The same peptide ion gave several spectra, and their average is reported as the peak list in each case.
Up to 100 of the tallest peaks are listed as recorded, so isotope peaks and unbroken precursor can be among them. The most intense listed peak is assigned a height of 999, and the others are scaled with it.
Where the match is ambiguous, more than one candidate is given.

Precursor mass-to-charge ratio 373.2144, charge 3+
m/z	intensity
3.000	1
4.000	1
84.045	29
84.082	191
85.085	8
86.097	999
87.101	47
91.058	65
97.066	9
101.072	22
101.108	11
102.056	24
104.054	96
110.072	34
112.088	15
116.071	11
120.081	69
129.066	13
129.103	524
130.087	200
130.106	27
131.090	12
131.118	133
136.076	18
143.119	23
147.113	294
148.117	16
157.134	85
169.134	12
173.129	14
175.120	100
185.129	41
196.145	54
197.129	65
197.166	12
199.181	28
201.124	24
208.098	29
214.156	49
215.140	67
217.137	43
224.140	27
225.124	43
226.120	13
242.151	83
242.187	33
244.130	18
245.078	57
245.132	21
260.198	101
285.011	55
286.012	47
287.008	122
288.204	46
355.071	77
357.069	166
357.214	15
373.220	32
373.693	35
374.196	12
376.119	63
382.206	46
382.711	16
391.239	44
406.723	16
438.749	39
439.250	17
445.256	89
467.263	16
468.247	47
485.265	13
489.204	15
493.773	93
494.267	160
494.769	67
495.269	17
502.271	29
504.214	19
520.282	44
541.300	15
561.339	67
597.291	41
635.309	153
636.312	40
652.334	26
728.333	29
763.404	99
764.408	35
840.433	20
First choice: LQLKDEMLK [0.99]
Modified residues: none
Elemental formula: C49H88N12O15S
Explained intensity: 69%
Backbone bonds with an ion: 7 of 8
Protein match: Uncharacterized protein YdcH (ydcH, P0ACW6)
Species: Escherichia coli
Ions assigned: Imm-E-H2O (84.045), Imm-K-NH3 (84.082), Imm-K-NH3 iso1 (85.085), Imm-L/I (86.097), Imm-L/I iso1 (87.101), Imm-Q (101.072), Imm-K (101.108), Imm-E (102.056), Imm-M (104.054), y1-H2O (129.103), y1-NH3 (130.087), y1-H2O iso1 (130.106), y1-NH3 iso1 (131.090), y1 (147.113), y1 iso1 (148.117), a2 (214.156), internal ML-CO (217.137), b2-H2O (224.140), b2-NH3 (225.124), b2 (242.151), y2-H2O (242.187), internal KD (244.130), internal DE (245.078), internal ML (245.132), y2 (260.198), internal LKD (357.214), prec³⁺ (373.220), internal DEM (376.119), y6²⁺ (382.206), y6²⁺ iso1 (382.711), y3 (391.239), y7²⁺ (438.749), y7²⁺ iso1 (439.250), internal DEML (489.204), y8-H2O²⁺ (493.773), y8-NH3²⁺ (494.267), y8-NH3²⁺ iso1 (494.769), y8-NH3²⁺ iso2 (495.269), y4-H2O (502.271), internal KDEM (504.214), y4 (520.282), y5 (635.309), y5 iso1 (636.312), y6 (763.404), y6 iso1 (764.408), b7-H2O (840.433)

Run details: Organism of origin: Escherichia coli. How were the ions fragmented? By HCD.